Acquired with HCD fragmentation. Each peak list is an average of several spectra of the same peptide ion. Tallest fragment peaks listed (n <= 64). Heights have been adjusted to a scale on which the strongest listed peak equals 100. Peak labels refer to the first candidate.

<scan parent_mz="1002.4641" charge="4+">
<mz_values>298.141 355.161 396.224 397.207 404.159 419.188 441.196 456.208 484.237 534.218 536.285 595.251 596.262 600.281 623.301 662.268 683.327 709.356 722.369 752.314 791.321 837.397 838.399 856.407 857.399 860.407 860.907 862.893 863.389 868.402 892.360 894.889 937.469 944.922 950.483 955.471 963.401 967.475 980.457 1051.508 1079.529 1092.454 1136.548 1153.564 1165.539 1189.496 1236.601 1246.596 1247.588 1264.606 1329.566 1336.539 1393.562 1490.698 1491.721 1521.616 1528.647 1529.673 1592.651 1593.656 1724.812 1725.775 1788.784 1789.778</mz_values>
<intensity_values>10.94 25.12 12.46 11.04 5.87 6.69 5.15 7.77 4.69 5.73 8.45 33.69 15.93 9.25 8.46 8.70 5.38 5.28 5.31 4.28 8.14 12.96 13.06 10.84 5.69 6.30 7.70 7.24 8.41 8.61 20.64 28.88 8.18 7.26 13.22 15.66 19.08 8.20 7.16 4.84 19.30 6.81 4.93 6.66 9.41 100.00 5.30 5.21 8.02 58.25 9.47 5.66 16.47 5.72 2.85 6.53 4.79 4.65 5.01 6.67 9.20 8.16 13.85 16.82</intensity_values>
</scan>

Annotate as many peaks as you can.
- y3 +EDR, 419.188
- y4 +D, 534.218
- y5 +Q, 662.268
- y6 +E, 791.321
- y7 +T, 892.360
- y8 +A, 963.401
- y9 +E, 1092.454
- y10 +P, 1189.496
- y10++, 595.251
- y11 +M(ox), 1336.539
- y12 +G, 1393.562
- y13 +Q, 1521.616
- y14 +A, 1592.651
- y16 +PV, 1788.784
- y16++, 894.889
- b4, 397.207
- b7 +PLD, 722.369
- b8 +D, 837.397
- b9 +L, 950.483
- b10 +E, 1079.529
- b11 +G, 1136.548
- b12 +Q, 1264.606
- b14 +PE, 1490.698
- y12-CH4SO, 1329.566
- y13-H2O++, 752.314
- y14-CH4SO, 1528.647
- y16-CH4SO++, 862.893
- b12-H2O, 1246.596
- b12-NH3, 1247.588
- a12, 1236.601
- int. PAE, 298.141
- int. QPE, 355.161
- int. PVAQ, 396.224
- int. AQGM(ox), 404.159
- int. PLDD, 441.196
- int. PEQT, 456.208
- int. PVAQGM(ox), 600.281
- int. PAEPLD, 623.301
- int. PLDDLE, 683.327
- b8 isotope, 838.399
- y16-CH4SO++ isotope, 863.389
- b14 isotope, 1491.721
- y14-CH4SO isotope, 1529.673
- y14 isotope, 1593.656
- y16 isotope, 1789.778

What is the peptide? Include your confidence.
VPAEPLDDLEGQPEQTGTLEVPVAQGM(ox)PEATEQDEDR (prob. 99%)

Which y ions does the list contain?
y3, y4, y5, y6, y7, y8, y9, y10, y11, y12, y13, y14 and y16.

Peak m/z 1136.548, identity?
m/z 1136.548 is identified as b11, representing the first 11 residues (VPAEPLDDLEG), charge 1+.